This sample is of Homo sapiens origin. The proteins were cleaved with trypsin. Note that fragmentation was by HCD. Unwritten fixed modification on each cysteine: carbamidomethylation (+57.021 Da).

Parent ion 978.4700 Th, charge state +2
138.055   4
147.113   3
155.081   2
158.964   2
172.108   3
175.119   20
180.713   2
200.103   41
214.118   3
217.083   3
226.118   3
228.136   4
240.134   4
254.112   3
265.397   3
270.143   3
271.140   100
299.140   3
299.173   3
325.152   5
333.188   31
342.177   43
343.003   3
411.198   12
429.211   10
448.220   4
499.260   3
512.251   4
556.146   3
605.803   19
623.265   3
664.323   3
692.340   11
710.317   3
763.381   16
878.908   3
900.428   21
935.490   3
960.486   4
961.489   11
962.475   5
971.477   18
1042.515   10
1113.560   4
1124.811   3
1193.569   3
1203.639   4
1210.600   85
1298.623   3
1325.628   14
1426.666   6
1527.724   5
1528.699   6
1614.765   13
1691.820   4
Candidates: {"[Carbamyl]-GVAASTTDPAAAHAMLDSAR": "99%"}
Modifications: carbamylation on the N-terminus | Error: +4.5 ppm | Protein: Talin-2 (TLN2, Q9Y4G6) | Protein positions: 1139-1158 | Taxon: Homo sapiens | Observed mass: 1954.925 Da | Order not shown by the fragments: G1-V2, M15-L16, S18-A19
Peak labels:
| m/z | ion |
|---|---|
| 175.119 | y1 |
| 333.188 | y3 |
| 448.220 | y4 |
| 692.340 | y6 |
| 763.381 | y7 |
| 900.428 | y8 |
| 971.477 | y9 |
| 1042.515 | y10 |
| 1113.560 | y11 |
| 1210.600 | y12 |
| 605.803 | y12++ |
| 1325.628 | y13 |
| 1426.666 | y14 |
| 1527.724 | y15 |
| 1614.765 | y16 |
| 878.908 | y18++ |
| 200.103 | b2 |
| 271.140 | b3 |
| 342.177 | b4 |
| 429.211 | b5 |
| 1193.569 | b13 |
| 411.198 | b5-H2O |
| 512.251 | b6-H2O |
| 172.108 | a2 |
| 214.118 | int. AAA |
| 217.083 | int. TD |
| 240.134 | int. PAA |